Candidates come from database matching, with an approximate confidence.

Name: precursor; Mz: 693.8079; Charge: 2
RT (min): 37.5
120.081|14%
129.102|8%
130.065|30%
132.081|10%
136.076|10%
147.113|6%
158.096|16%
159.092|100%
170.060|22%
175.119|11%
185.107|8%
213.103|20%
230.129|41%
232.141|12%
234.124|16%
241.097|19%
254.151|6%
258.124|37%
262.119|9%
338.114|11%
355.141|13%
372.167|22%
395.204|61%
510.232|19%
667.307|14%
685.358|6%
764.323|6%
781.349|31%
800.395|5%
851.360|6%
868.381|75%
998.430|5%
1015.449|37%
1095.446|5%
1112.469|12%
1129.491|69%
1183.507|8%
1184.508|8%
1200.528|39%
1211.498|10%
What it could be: unidentified
Observed mass: 1385.601 Da

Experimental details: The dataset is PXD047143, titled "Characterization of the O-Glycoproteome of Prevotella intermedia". The sample material stems from Prevotella intermedia ATCC 25611 = DSM 20706. Recorded for this sample: strain: ATCC 25611. The proteins underwent trypsin digestion. MS used: Orbitrap Fusion Lumos.